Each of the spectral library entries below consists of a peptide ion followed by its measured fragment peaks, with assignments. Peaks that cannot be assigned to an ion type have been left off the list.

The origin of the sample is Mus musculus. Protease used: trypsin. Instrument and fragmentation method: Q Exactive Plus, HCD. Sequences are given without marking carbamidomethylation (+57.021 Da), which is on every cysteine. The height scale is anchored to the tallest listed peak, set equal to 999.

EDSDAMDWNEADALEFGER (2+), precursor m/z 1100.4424
```
(159.091, 178) [imm. W]
(175.119, 550) [y1]
(203.066, 73) [int(DS)]
(227.065, 113) [b2-H2O]
(314.098, 72) [b3-H2O]
(361.183, 296) [y3]
(389.131, 128) [int(DSDA)]
(429.123, 432) [b4-H2O]
(500.160, 357) [b5-H2O]
(508.251, 381) [y4]
(518.174, 156) [b5]
(637.289, 412) [y5]
(750.376, 217) [y6]
(821.416, 771) [y7]
(936.439, 436) [y8]
(1007.478, 639) [y9]
(1118.521, 69) [y10-H2O]
(1136.525, 420) [y10]
(1233.545, 146) [y11-NH3]
(1250.563, 887) [y11]
(1436.643, 863) [y12]
(1534.652, 126) [y13-NH3]
(1551.668, 999) [y13]
(1682.713, 385) [y14]
(1753.751, 123) [y15]
```
Match probability: 99%